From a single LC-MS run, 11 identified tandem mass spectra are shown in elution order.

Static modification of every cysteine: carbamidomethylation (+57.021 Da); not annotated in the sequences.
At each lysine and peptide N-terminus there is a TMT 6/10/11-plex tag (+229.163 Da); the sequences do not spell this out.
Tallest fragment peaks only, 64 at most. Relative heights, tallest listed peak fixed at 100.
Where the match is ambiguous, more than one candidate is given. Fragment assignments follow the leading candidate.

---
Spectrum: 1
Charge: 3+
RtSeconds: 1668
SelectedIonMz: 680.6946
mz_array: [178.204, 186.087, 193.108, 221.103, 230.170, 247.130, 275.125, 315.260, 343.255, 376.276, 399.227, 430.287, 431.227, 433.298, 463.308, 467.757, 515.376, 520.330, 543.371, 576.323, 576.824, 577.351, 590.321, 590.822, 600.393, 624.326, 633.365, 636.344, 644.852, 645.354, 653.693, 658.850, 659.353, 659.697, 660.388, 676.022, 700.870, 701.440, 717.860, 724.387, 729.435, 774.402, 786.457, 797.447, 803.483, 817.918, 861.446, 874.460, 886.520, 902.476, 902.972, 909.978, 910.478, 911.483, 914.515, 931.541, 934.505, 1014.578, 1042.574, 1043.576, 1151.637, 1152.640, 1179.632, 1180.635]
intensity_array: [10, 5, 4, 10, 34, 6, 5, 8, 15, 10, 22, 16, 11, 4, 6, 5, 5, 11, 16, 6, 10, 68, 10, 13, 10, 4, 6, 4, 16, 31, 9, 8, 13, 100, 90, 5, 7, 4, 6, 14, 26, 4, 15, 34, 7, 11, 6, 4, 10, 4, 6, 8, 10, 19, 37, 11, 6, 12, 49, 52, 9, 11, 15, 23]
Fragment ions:
376.276  y_1
463.308  y_2
520.330  y_3
577.351  y_4
724.387  y_5
861.446  y_6
431.227  y_6²⁺
343.255  b_1
430.287  b_2
543.371  b_3
600.393  b_4
729.435  b_5
786.457  b_6
914.515  b_7
1042.574  b_8
1179.632  b_9
590.321  b_9²⁺
658.850  b_10²⁺
660.388  y_5-CH4SO
797.447  y_6-CH4SO
399.227  y_6-CH4SO²⁺
934.505  y_7-CH4SO
315.260  a_1
515.376  a_3
701.440  a_5
886.520  a_7
1014.578  a_8
1151.637  a_9
230.170  intact tag
590.822  b_9²⁺ iso1
1043.576  b_8 iso1
1152.640  a_9 iso1
Likeliest peptide: LSIGEGQQHHM(+15.99)GGSK [99%]
Precursor mass error: -0.2 ppm
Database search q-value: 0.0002
Species: Mus musculus

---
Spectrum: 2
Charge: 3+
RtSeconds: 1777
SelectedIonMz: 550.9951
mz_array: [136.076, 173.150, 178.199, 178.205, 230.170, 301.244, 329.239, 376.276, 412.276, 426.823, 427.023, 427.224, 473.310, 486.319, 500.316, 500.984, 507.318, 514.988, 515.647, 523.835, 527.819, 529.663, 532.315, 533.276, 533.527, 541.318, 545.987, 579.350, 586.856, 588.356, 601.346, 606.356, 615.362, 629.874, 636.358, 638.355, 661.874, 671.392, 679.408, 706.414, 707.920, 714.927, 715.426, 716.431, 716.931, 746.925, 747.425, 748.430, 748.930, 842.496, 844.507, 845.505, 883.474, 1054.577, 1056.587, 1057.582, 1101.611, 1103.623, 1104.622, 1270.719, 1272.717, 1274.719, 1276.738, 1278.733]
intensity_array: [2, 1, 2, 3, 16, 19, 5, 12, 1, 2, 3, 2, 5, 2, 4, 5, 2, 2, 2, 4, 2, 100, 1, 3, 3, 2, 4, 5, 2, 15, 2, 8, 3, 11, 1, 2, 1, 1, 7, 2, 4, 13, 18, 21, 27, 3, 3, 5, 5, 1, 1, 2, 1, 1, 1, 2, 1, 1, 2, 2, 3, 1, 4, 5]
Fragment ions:
376.276  y_1
588.356  y_3
473.310  y_4²⁺
523.835  y_5²⁺
661.874  y_7²⁺
329.239  b_1
532.315  b_5²⁺
638.355  b_7²⁺
579.350  y_6-H2O²⁺
629.874  y_7-CH4SO²⁺
412.276  b_2-CH4SO
541.318  b_3-CH4SO
301.244  a_1
529.663  parent-CH4SO³⁺
230.170  intact tag
Likeliest peptide: VM(+15.99)ETKPDK [99%]
Precursor mass error: +0.2 ppm
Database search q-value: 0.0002
Species: Mus musculus

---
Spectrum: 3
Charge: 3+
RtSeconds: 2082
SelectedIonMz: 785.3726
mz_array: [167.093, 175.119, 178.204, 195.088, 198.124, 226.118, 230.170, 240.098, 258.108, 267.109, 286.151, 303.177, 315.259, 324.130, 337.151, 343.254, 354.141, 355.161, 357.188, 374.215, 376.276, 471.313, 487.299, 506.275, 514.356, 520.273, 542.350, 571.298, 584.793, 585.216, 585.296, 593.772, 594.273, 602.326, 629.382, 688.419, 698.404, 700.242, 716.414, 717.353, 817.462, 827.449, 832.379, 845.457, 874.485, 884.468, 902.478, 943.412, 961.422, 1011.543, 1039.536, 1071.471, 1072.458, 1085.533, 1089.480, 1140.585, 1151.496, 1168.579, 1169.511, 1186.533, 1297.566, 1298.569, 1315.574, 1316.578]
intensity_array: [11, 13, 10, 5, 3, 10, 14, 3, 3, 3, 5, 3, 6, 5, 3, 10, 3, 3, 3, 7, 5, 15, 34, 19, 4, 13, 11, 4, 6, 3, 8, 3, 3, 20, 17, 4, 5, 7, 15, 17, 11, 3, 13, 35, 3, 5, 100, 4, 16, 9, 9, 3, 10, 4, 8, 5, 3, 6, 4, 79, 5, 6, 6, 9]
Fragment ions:
175.119  y_1
303.177  y_2
374.215  y_3
487.299  y_4
602.326  y_5
717.353  y_6
832.379  y_7
961.422  y_8
1089.480  y_9
1186.533  y_10
593.772  y_10²⁺
1315.574  y_11
343.254  b_1
471.313  b_2
542.350  b_3
629.382  b_4
716.414  b_5
845.457  b_6
902.478  b_7
1039.536  b_8
520.273  b_8²⁺
1168.579  b_9
584.793  b_9²⁺
286.151  y_2-NH3
357.188  y_3-NH3
585.296  y_5-NH3
943.412  y_8-H2O
1071.471  y_9-H2O
1072.458  y_9-NH3
1169.511  y_10-NH3
1297.566  y_11-H2O
698.404  b_5-H2O
827.449  b_6-H2O
884.468  b_7-H2O
315.259  a_1
514.356  a_3
688.419  a_5
817.462  a_6
874.485  a_7
1011.543  a_8
1140.585  a_9
167.093  int. GH-CO
195.088  int. GH
198.124  int. PQ-CO
226.118  int. PQ
240.098  int. QE-H2O
258.108  int. QE
267.109  int. HE
324.130  int. EGH
337.151  int. EPQ-H2O
355.161  int. EPQ
585.216  int. PQEDD
700.242  int. PQEDDD
230.170  intact tag
594.273  y_10²⁺ iso1
1298.569  y_11-H2O iso1
1316.578  y_11 iso1
Likeliest peptide: LQASSEGHEPQEDDDLAQR [99%]
Precursor mass error: -1.1 ppm
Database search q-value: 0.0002
Species: Mus musculus

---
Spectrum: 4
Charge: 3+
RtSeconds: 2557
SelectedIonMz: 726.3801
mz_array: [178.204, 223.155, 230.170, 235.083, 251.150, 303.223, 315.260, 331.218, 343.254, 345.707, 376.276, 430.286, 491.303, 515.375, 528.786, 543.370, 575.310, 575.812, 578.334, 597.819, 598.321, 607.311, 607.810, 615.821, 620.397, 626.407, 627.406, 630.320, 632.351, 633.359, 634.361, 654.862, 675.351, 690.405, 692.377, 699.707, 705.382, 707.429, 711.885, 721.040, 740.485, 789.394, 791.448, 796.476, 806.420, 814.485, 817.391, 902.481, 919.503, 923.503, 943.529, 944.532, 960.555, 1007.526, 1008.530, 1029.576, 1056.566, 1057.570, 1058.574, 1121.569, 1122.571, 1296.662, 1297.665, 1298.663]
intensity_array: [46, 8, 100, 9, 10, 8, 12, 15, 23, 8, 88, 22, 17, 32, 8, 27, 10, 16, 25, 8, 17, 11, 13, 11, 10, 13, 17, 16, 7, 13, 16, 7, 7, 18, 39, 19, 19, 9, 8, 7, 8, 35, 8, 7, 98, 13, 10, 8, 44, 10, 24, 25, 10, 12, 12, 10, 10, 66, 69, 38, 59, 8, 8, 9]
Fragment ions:
376.276  y_1
491.303  y_2
578.334  y_3
692.377  y_4
806.420  y_5
919.503  y_6
1056.566  y_7
528.786  y_7²⁺
343.254  b_1
430.286  b_2
543.370  b_3
690.405  b_4
791.448  b_5
1007.526  b_7
1121.569  b_8
675.351  y_4-NH3
789.394  y_5-NH3
902.481  y_6-NH3
626.407  b_4-CH4SO
814.485  b_6-CH4SO
943.529  b_7-CH4SO
1057.570  b_8-CH4SO
315.260  a_1
515.375  a_3
223.155  int. HL-CO
251.150  int. HL
230.170  intact tag
944.532  b_7-CH4SO iso1
1008.530  b_7 iso1
1058.574  b_8-CH4SO iso1
Likeliest peptide: LSIM(+15.99)TSENHLNNSDK [99%]
Precursor mass error: -0.7 ppm
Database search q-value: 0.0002
Species: Mus musculus

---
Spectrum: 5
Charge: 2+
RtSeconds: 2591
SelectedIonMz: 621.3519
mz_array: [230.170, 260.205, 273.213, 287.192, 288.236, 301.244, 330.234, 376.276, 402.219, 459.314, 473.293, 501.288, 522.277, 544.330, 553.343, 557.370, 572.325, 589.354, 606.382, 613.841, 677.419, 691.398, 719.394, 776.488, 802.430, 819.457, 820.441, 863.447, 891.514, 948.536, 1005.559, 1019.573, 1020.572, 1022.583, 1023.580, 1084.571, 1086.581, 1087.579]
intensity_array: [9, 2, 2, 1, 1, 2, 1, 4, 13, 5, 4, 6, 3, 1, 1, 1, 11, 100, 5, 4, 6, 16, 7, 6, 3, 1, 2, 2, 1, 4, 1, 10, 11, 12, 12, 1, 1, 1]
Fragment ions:
376.276  y_1
287.192  b_1
402.219  b_2
501.288  b_3
572.325  b_4
719.394  b_5
459.314  y_2-CH4SO
606.382  y_3-CH4SO
677.419  y_4-CH4SO
776.488  y_5-CH4SO
891.514  y_6-CH4SO
802.430  b_6-CH4SO
473.293  a_3
544.330  a_4
691.398  a_5
589.354  parent-CH4SO²⁺
230.170  intact tag
Likeliest peptide: GDVAFM(+15.99)K [99%]
Precursor mass error: +0.1 ppm
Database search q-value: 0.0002
Species: Mus musculus

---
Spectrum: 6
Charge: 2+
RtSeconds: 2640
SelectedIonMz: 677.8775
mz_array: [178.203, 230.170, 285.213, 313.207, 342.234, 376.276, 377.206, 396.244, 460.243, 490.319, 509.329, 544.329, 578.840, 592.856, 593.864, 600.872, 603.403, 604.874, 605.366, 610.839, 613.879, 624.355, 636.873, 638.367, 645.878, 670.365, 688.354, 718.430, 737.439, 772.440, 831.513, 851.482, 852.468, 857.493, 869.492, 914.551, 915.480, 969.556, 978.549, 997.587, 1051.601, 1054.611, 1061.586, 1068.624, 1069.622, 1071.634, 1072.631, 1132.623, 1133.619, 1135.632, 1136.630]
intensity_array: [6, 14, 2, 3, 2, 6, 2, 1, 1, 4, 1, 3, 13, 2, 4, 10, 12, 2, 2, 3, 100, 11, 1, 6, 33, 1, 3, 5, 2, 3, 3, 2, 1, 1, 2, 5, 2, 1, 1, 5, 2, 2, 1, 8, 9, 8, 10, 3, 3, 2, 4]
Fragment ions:
376.276  y_1
490.319  y_2
603.403  y_3
718.430  y_4
831.513  y_5
978.549  y_6
377.206  b_1
914.551  y_6-CH4SO
460.243  b_2-CH4SO
688.354  b_4-CH4SO
915.480  b_6-CH4SO
645.878  parent-CH4SO²⁺
230.170  intact tag
Likeliest peptide: M(+15.99)M(+15.99)LDLNK [90%]
Precursor mass error: +0.2 ppm
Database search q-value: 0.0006
Species: Mus musculus

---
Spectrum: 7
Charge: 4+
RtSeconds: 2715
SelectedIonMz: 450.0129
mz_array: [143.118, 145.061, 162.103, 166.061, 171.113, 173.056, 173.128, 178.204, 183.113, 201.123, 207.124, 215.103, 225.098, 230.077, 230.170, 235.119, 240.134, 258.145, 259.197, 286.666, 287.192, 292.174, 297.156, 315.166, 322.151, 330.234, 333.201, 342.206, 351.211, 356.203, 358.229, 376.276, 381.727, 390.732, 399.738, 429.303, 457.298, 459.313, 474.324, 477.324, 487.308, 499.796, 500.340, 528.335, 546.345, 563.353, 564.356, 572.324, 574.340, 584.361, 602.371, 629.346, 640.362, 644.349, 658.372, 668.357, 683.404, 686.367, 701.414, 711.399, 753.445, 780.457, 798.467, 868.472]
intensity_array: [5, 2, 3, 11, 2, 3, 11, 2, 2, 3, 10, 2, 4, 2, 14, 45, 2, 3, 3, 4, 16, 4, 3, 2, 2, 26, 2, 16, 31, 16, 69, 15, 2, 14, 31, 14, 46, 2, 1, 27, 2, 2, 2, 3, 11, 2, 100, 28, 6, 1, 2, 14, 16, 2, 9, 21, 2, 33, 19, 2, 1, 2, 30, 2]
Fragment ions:
376.276  y_1
477.324  y_2
564.356  y_3
701.414  y_4
351.211  y_4²⁺
798.467  y_5
399.738  y_5²⁺
499.796  y_7²⁺
287.192  b_1
358.229  b_2
457.298  b_3
572.324  b_4
629.346  b_5
686.367  b_6
459.313  y_2-H2O
546.345  y_3-H2O
683.404  y_4-H2O
342.206  y_4-H2O²⁺
780.457  y_5-H2O
390.732  y_5-H2O²⁺
711.399  y_12-H2O²⁺
668.357  b_6-H2O
868.472  b_8-H2O
259.197  a_1
330.234  a_2
429.303  a_3
658.372  a_6
143.118  int. AV-CO
145.061  int. DG-CO
171.113  int. AV
173.056  int. DG
173.128  int. LS-CO
183.113  int. LS-H2O
201.123  int. LS
207.124  int. PH-CO
215.103  int. VD
225.098  int. HS
230.077  int. DGG
235.119  int. PH
240.134  int. GLS-H2O
258.145  int. GLS
315.166  int. GGLS
322.151  int. PHS
230.170  intact tag
Likeliest peptide: GAVDGGLSIPHSTK [99%]
Precursor mass error: +1.5 ppm
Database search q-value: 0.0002
Species: Mus musculus

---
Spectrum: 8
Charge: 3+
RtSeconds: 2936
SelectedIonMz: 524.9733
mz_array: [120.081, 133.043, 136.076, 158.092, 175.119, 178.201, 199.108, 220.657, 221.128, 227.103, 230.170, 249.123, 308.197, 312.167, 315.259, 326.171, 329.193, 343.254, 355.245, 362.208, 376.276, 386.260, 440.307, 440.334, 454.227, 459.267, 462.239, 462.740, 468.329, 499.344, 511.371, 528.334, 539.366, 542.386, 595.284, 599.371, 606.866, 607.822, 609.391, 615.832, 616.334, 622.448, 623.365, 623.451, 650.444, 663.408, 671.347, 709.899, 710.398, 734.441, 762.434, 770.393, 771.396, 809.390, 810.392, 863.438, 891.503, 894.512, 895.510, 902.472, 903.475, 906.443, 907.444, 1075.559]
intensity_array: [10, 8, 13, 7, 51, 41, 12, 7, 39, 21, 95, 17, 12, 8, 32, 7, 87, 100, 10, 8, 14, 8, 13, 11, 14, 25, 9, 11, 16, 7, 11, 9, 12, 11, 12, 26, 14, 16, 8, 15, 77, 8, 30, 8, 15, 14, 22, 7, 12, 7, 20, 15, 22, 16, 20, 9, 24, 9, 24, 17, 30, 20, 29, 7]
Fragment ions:
175.119  y_1
329.193  y_3
462.239  y_8²⁺
615.832  y_11²⁺
343.254  b_1
440.307  b_2
650.444  b_4
158.092  y_1-NH3
312.167  y_3-NH3
809.390  y_7-NH3
906.443  y_8-NH3
315.259  a_1
622.448  a_4
308.197  int. PPL
595.284  int. PPRED
230.170  intact tag
Likeliest peptide: LPPLPPREDGPR [90%]
Precursor mass error: -0.4 ppm
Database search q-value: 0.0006
Species: Mus musculus

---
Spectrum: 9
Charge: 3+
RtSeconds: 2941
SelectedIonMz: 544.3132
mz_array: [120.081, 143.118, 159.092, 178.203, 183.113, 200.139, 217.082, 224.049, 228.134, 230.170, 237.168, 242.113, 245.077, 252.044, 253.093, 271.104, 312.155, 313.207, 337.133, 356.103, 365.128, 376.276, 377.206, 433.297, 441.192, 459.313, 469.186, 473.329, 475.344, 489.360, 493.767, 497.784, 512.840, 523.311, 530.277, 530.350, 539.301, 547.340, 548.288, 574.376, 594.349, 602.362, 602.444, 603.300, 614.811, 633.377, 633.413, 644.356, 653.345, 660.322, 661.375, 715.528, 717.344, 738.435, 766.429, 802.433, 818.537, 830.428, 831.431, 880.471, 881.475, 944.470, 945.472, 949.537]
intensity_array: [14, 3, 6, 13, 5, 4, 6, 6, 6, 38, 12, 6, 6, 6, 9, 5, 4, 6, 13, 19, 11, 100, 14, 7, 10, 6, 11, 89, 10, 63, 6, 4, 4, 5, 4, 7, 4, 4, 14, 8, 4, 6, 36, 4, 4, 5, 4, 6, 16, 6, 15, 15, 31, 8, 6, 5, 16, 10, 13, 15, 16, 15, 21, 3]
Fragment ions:
376.276  y_1
473.329  y_2
237.168  y_2²⁺
574.376  y_3
377.206  b_1
603.300  b_3
660.322  b_4
717.344  b_5
830.428  b_6
944.470  b_7
539.301  b_3-CH4SO
653.345  b_5-CH4SO
766.429  b_6-CH4SO
880.471  b_7-CH4SO
802.433  a_6
228.134  int. GGI
230.170  intact tag
881.475  b_7-CH4SO iso1
Likeliest peptide: M(+15.99)PEGGINLTPK [99%]
Precursor mass error: +0.7 ppm
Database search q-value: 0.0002
Species: Mus musculus

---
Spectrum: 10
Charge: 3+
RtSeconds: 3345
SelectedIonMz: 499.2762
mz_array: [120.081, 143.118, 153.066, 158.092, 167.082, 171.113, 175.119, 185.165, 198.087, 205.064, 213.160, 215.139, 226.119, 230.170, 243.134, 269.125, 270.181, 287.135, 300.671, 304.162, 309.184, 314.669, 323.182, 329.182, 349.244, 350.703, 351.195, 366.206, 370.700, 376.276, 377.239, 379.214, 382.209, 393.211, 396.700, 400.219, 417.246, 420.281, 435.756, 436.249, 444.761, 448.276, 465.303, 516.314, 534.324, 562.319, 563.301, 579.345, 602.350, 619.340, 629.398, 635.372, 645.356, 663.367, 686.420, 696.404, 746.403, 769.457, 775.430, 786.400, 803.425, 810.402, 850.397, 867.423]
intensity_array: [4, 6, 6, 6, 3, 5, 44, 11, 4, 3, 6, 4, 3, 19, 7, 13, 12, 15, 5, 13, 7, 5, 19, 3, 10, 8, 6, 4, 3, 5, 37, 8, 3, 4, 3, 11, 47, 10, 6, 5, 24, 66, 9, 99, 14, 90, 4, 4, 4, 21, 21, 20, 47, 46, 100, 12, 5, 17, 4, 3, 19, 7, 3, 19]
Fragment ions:
175.119  y_1
304.162  y_2
417.246  y_3
516.314  y_4
629.398  y_5
686.420  y_6
377.239  b_1
448.276  b_2
562.319  b_3
663.367  b_4
810.402  b_5
867.423  b_6
158.092  y_1-NH3
287.135  y_2-NH3
400.219  y_3-NH3
769.457  y_7-CH4SO
645.356  b_4-H2O
746.403  b_5-CH4SO
803.425  b_6-CH4SO
850.397  b_6-NH3
349.244  a_1
420.281  a_2
534.324  a_3
635.372  a_4
143.118  int. GL-CO
171.113  int. GL
185.165  int. LV-CO
205.064  int. M(+15.99)G
213.160  int. LV
215.139  int. IE-CO
243.134  int. IE
270.181  int. GLV
120.081  immonium F
230.170  intact tag
Likeliest peptide: FANTM(+15.99)GLVIER [99%]
Precursor mass error: +0.0 ppm
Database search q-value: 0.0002
Species: Mus musculus

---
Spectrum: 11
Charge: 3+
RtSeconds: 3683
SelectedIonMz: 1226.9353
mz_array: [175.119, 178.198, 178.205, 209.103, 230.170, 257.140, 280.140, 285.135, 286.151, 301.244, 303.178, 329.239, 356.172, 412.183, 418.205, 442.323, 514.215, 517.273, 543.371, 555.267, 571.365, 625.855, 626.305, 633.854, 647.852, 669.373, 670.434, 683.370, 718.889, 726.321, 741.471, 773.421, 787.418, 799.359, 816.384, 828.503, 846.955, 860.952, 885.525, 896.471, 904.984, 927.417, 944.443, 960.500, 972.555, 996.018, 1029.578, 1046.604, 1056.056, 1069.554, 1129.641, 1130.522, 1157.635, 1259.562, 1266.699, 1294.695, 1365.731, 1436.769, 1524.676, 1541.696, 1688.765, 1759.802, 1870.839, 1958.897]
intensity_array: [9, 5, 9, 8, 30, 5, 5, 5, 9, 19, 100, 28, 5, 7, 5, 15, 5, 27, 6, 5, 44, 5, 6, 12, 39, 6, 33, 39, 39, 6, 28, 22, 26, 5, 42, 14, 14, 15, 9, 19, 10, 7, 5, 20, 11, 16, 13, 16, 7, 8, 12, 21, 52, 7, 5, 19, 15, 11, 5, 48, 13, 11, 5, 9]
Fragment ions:
175.119  y_1
303.178  y_2
418.205  y_3
517.273  y_4
816.384  y_7
944.443  y_8
1130.522  y_9
1259.562  y_10
1541.696  y_13
1688.765  y_14
1759.802  y_15
1958.897  y_17
329.239  b_1
442.323  b_2
571.365  b_3
670.434  b_4
741.471  b_5
828.503  b_6
885.525  b_7
972.555  b_8
1029.578  b_9
1157.635  b_10
1294.695  b_11
647.852  b_11²⁺
1365.731  b_12
683.370  b_12²⁺
1436.769  b_13
718.889  b_13²⁺
787.418  b_14²⁺
860.952  b_15²⁺
896.471  b_16²⁺
960.500  b_17²⁺
996.018  b_18²⁺
1069.554  b_19²⁺
286.151  y_2-NH3
799.359  y_7-NH3
927.417  y_8-NH3
1524.676  y_13-NH3
1870.839  y_16-NH3
301.244  a_1
543.371  a_3
1129.641  a_10
1266.699  a_11
209.103  int. HA
257.140  int. HF-CO
280.140  int. HAA
285.135  int. HF
356.172  int. AHF
412.183  int. PNAE
514.215  int. PSDVD
726.321  int. PNAEWQ
230.170  intact tag
Likeliest peptide: VLEVASGSGQHAAHFAQAFPNAEWQPSDVDQR [99%]
Precursor mass error: +0.7 ppm
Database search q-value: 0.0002
Species: Mus musculus

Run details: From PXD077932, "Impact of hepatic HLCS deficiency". Sample source (organism): Mus musculus. Sample conditions: run type: fraction series; material: liver; genotype: Hlcs floxed; time: 24 h fasted; tmt mix: eGFP-injected control and iCre-injected Hlcs liver knockout; fraction: 4. Peptides were produced with trypsin as the protease. Spectra from Orbitrap Fusion Lumos, fragmentation method HCD.